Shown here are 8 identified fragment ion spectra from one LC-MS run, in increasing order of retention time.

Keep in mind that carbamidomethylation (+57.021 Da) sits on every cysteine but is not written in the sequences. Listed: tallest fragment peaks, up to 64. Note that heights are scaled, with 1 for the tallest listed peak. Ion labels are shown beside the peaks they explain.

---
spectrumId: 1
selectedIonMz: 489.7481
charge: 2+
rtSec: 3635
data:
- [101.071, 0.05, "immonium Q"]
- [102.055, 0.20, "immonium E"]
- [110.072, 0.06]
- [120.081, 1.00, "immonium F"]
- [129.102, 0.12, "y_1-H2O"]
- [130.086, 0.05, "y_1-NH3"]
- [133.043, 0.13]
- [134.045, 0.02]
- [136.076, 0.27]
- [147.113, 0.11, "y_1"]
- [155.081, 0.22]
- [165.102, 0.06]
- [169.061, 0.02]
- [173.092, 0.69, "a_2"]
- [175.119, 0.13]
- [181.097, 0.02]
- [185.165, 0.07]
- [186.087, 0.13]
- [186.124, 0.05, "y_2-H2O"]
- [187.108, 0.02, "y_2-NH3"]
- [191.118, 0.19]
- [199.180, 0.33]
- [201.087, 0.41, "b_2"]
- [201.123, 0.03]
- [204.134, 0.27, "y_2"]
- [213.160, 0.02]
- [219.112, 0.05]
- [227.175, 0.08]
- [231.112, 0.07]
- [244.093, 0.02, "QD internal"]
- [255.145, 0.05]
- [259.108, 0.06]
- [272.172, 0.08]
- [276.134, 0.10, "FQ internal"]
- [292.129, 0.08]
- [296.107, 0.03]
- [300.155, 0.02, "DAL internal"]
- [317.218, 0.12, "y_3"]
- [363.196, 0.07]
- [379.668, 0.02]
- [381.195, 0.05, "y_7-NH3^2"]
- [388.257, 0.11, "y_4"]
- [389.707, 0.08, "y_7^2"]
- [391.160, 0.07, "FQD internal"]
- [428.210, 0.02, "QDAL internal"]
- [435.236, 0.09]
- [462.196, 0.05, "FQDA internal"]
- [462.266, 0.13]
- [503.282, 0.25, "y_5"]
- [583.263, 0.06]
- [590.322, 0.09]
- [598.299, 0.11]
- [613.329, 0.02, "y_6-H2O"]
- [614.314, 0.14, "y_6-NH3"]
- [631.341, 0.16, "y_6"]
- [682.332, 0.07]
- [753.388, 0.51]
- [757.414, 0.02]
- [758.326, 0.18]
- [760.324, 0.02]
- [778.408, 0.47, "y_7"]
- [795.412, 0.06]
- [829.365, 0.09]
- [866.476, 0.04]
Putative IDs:
* AEFQDALGK: 0.99
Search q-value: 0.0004
Probably mixed in: FACYYPR, 2+, precursor 488.72. Ions: y_1 175.119, b_2 219.112, y_2 272.172, y_3 435.236, y_4 598.299, y_5 758.326, y_6 829.365

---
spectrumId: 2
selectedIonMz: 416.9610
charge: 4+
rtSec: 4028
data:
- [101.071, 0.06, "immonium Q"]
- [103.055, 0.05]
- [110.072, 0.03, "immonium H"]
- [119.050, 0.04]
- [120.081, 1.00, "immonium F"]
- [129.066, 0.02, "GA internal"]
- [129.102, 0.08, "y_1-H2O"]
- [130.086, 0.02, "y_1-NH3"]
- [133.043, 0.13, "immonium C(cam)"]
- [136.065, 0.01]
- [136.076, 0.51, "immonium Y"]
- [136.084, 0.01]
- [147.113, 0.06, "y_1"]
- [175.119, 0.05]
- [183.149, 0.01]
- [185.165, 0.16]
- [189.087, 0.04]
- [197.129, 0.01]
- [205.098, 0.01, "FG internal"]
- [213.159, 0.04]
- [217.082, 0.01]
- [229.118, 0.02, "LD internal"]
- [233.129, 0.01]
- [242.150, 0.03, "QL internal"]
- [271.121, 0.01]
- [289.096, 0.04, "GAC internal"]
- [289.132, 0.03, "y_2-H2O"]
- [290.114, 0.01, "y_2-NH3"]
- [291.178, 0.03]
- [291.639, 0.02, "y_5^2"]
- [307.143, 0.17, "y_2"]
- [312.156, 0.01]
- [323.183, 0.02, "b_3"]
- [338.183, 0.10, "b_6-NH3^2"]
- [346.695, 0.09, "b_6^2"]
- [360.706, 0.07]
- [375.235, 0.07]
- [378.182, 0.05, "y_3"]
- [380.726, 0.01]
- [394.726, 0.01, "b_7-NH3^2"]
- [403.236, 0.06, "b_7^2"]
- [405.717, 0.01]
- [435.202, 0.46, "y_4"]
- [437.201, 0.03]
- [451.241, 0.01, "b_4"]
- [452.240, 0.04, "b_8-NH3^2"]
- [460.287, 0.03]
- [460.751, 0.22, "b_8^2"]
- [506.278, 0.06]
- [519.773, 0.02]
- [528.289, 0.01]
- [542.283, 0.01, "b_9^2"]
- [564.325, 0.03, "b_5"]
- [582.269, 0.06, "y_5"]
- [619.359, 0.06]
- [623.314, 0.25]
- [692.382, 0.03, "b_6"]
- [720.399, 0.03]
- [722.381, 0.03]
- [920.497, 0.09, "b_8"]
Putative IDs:
* KGHQLQLDYFGACK: 0.99
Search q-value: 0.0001

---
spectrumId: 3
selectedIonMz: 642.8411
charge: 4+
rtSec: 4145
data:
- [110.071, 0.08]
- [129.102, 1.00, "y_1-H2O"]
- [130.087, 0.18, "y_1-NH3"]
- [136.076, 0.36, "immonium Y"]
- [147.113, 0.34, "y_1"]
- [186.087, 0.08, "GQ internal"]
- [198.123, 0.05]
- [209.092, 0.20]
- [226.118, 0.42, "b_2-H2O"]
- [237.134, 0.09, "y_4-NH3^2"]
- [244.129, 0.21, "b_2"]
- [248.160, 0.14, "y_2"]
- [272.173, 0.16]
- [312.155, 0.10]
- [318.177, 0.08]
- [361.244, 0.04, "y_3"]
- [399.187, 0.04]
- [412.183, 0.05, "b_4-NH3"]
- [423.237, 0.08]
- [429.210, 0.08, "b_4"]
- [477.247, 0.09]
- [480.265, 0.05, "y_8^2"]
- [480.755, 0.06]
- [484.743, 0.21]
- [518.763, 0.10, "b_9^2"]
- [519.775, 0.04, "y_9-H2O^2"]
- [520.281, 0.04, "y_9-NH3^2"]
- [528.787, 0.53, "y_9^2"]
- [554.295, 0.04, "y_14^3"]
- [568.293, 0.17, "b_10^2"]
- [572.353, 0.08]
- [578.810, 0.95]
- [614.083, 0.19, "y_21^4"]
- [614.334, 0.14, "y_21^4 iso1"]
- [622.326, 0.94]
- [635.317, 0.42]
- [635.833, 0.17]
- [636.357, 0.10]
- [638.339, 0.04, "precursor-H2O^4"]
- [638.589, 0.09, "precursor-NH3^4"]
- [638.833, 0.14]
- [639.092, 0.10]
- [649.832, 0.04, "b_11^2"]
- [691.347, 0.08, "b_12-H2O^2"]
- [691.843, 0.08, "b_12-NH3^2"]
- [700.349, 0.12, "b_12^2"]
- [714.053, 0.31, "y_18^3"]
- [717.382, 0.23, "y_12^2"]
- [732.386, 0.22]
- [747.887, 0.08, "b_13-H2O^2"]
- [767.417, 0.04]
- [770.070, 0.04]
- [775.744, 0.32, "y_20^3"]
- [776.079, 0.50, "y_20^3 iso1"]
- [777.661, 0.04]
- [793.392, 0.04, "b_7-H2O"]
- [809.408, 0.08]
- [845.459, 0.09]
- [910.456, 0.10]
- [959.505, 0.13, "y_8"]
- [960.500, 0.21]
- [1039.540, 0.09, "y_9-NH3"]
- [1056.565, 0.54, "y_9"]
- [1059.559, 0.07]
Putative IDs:
* DKGQPREPQVYTLPPSREELTK: 0.99
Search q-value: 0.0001

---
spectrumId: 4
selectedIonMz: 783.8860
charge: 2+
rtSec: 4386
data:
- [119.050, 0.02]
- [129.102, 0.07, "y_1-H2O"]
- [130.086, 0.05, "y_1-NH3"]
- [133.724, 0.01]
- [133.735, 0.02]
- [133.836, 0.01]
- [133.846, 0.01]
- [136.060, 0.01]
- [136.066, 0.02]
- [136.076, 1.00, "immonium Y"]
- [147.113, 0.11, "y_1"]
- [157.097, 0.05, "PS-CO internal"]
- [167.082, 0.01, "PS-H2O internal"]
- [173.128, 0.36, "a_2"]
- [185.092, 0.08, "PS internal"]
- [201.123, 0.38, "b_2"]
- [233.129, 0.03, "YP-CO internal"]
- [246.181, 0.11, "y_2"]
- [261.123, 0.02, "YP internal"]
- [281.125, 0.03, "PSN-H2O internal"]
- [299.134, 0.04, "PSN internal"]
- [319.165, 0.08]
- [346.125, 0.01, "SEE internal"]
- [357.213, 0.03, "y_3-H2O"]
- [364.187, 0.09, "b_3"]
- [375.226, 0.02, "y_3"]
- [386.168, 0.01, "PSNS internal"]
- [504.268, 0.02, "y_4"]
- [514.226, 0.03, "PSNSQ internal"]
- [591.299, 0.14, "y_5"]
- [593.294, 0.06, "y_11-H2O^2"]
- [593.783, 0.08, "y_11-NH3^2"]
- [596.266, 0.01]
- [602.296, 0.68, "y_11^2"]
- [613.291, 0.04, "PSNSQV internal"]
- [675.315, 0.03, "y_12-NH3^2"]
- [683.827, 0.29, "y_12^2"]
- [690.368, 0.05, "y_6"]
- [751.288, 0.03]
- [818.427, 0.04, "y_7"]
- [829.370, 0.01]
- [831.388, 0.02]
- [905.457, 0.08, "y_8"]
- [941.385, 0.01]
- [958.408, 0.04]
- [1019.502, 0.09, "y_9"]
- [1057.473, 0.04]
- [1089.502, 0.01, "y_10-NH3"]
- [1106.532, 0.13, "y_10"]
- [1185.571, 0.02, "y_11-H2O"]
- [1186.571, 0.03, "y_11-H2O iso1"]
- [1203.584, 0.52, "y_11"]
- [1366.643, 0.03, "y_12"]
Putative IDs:
* SLYPSNSQVSEEVK: 0.99
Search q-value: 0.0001

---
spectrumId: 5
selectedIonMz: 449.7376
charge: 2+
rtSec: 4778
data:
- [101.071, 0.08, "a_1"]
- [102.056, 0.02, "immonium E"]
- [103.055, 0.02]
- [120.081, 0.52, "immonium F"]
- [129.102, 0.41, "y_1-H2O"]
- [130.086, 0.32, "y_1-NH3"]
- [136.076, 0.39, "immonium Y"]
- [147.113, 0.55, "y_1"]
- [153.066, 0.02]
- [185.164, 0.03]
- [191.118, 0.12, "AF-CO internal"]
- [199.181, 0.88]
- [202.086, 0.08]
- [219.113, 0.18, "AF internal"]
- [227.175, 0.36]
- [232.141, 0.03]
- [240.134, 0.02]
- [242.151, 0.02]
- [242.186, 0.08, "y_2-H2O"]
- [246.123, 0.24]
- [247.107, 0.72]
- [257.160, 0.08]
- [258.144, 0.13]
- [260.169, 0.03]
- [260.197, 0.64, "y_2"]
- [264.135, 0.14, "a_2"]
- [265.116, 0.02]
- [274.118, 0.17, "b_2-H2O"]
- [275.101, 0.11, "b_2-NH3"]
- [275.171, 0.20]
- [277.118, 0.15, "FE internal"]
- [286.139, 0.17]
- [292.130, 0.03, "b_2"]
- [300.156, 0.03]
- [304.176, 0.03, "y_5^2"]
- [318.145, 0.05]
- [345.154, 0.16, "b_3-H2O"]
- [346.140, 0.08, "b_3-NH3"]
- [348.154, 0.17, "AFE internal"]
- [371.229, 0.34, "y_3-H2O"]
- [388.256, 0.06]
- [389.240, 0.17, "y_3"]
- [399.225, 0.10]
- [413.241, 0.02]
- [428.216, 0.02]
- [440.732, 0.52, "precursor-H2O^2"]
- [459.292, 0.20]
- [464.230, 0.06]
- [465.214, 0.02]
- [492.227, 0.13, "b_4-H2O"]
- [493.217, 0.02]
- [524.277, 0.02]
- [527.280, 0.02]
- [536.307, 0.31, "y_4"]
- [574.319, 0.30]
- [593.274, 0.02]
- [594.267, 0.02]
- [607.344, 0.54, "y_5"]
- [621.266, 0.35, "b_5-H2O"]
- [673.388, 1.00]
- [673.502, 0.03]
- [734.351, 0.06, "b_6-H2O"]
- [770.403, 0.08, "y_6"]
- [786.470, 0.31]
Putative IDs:
* QYAFELK: 0.99
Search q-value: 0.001 | Species: Macaca mulatta

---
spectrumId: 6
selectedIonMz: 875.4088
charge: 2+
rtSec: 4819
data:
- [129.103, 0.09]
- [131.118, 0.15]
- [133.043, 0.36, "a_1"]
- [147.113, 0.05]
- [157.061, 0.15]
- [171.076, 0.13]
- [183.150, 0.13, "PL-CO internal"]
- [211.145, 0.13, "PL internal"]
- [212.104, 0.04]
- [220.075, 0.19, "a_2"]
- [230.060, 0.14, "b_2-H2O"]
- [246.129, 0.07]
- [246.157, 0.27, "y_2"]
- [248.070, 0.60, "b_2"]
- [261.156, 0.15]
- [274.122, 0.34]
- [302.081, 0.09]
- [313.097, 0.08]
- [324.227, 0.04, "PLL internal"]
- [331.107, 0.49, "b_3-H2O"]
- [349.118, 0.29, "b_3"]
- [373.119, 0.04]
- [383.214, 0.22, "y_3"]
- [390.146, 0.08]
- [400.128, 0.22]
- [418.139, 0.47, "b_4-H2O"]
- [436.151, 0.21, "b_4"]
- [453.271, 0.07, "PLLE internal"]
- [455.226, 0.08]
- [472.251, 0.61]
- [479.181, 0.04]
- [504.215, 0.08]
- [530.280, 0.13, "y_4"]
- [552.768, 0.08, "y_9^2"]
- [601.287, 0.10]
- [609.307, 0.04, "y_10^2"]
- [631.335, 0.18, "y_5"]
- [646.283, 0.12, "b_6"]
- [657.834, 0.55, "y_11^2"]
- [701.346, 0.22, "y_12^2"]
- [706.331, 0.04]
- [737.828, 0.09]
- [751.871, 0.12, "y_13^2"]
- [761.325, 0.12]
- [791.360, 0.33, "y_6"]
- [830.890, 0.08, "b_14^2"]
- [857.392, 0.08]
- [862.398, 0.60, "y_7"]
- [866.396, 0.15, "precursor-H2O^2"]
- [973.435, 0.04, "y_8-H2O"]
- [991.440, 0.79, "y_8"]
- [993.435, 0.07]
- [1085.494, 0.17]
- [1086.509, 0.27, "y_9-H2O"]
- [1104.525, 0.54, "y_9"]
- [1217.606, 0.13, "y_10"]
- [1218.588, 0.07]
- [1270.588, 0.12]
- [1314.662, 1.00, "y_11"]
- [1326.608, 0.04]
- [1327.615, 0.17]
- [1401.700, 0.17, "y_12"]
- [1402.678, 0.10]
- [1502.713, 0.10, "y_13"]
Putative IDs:
* CSTSPLLEACTFHRA: 0.99
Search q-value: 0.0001

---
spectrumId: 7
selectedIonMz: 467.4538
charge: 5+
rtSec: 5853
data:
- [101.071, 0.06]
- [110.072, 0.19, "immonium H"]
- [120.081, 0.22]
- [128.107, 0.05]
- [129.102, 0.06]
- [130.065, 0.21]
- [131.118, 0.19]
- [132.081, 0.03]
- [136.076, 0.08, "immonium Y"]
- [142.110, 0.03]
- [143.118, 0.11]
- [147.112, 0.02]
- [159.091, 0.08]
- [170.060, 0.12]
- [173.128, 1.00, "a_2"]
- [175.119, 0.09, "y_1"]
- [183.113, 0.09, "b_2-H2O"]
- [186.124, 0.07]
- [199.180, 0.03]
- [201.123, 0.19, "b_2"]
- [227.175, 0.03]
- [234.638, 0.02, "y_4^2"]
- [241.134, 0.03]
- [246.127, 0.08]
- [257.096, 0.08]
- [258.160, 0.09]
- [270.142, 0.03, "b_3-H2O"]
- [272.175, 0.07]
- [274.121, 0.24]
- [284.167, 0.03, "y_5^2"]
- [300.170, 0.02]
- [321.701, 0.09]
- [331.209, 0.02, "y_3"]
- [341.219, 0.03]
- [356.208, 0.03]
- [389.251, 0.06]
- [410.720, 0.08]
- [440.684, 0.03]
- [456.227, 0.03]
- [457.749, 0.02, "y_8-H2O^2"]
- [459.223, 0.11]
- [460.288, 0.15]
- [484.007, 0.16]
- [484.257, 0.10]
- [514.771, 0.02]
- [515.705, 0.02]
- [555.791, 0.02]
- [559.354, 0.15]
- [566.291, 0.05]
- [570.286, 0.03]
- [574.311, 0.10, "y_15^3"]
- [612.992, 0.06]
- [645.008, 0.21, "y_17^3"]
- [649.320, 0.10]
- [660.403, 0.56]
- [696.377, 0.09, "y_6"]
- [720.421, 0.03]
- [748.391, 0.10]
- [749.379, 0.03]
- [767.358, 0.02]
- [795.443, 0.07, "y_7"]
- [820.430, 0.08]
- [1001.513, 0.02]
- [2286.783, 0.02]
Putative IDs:
* TVSLPDLRPGTTYHVEVHGVR: 0.90
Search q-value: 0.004 | Species: Macaca mulatta

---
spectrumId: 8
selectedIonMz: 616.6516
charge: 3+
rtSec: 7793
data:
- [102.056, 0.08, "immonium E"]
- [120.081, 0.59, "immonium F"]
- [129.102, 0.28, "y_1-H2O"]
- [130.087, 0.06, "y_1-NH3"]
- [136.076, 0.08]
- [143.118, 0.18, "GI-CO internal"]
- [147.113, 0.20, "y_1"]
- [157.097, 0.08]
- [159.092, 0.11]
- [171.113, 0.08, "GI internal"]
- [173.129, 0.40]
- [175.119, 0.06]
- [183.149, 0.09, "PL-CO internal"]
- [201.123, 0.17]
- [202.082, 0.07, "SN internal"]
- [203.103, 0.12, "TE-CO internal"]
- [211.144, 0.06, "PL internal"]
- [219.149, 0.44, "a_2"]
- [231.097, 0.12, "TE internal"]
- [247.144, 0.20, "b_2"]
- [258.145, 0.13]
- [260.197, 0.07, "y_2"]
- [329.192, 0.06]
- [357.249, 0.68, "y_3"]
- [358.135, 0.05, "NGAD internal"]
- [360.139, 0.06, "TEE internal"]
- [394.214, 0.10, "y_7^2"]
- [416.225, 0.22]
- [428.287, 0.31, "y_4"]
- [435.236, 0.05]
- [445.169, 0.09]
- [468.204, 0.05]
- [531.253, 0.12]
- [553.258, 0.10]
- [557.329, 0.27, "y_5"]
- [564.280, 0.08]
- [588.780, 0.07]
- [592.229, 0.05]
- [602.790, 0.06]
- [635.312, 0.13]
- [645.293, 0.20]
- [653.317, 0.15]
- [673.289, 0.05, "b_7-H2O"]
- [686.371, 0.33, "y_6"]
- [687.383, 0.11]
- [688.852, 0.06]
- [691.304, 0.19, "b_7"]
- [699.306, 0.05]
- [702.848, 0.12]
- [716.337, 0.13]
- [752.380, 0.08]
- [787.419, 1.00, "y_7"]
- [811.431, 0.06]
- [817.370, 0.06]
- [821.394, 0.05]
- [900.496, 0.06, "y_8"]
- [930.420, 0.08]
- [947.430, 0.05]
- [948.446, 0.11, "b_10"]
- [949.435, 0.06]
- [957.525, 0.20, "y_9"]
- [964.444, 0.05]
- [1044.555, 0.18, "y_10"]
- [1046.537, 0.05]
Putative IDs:
* VFSNGADLSGITEEAPLK: 0.99
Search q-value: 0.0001
Probably mixed in: SLGISPFHEHAEVVFTANDSGPR, 4+, precursor 617.55. Ions: y_1 175.119, b_2 201.123, b_3 258.145, y_3 329.192, y_4 416.225, y_5 531.253, y_6 645.293, y_9 964.444

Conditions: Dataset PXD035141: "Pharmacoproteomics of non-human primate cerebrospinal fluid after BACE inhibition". Origin (species): Macaca mulatta. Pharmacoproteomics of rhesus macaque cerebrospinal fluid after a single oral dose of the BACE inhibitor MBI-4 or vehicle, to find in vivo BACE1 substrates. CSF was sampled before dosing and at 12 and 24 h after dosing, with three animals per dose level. CSF (50 µL) digested with LysC and trypsin by FASP, desalted on C18 STAGE tips. 1 µg peptides on EASY-nLC 1000, 50 cm C18 column, 270 min gradient, Q Exactive, top 10 fragmentation, label-free quantification. Sample conditions: material: cerebrospinal fluid. The digest was prepared with trypsin. Measured on Q Exactive (HCD).